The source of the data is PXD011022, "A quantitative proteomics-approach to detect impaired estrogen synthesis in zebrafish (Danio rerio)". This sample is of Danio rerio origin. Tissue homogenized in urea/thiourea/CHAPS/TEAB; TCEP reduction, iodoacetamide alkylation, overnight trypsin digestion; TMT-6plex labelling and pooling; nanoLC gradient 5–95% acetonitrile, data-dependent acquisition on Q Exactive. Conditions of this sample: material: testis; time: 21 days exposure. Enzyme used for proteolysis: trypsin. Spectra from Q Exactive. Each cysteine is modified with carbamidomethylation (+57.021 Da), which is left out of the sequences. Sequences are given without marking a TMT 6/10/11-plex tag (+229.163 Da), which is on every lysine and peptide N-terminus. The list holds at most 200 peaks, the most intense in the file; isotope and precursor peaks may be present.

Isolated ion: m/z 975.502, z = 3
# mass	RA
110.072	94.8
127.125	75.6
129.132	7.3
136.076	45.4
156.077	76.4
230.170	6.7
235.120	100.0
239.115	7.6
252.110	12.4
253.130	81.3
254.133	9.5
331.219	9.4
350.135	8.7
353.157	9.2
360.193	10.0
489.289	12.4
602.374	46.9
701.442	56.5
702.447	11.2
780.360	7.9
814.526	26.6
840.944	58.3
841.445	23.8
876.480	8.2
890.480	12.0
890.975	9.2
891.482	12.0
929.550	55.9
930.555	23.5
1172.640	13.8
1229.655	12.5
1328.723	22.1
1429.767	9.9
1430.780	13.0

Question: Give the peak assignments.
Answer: 110.072 -> Imm-H, 127.125 -> reporter ion, 129.132 -> reporter ion, 136.076 -> Imm-Y, 156.077 -> y1, 230.170 -> cleaved tag, 235.120 -> y2-H2O, 239.115 -> int TH, 252.110 -> int HN, 253.130 -> y2, 254.133 -> y2 13C, 331.219 -> b1, 350.135 -> int YEG, 353.157 -> int THN, 360.193 -> int PVY, 489.289 -> b3, 602.374 -> b4, 701.442 -> b5, 702.447 -> b5 13C, 814.526 -> b6, 840.944 -> b15^2, 841.445 -> b15^2 13C, 890.480 -> b16^2, 890.975 -> b16^2 13C, 891.482 -> b16^2 13C2, 929.550 -> b7, 930.555 -> b7 13C, 1172.640 -> b10, 1229.655 -> b11, 1328.723 -> b12, 1429.767 -> b13, 1430.780 -> b13 13C

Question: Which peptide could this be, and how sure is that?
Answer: TTGIVLDAGDGVTHNVPVYEGYALPH - 0.99

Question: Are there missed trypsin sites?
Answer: No.

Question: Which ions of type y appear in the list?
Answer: y1 and y2.